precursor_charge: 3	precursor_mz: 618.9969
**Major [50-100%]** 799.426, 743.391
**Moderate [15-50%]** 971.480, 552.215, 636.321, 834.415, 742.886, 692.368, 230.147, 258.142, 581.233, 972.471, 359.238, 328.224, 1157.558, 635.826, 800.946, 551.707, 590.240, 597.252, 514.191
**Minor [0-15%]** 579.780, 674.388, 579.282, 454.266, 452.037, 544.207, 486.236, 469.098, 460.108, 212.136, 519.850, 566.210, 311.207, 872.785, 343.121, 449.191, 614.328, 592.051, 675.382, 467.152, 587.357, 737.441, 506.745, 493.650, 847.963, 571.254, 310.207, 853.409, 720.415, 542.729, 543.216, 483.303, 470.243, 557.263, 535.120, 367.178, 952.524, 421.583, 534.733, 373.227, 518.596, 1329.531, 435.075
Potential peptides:
#1 [Carbamidomethyl]-SLLTLLWHC[Carbamidomethyl]SLDALR (low)
Observed mass: 1853.969 Da
Peak annotations: a2 230.147, b2 258.142, internal LLT 328.224, y3 359.238, b4-H2O 454.266, y8(2+) 486.236, y9(2+) 579.282, y9(2+) M+1 579.780, y5 587.357, y10(2+) 635.826, y6 674.388, y11(2+) 692.368, y12(2+) 742.886, y12(2+) M+1 743.391, y13(2+) 799.426, y7 834.415, y8 971.480, y9 1157.558

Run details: Organism(s): Homo sapiens. Sample conditions: strain: FreeStyle 293-F; material: cells; treatment: biotinylated GCGR agonist; dose: 1 µM; time: 10 min. Enzyme: trypsin.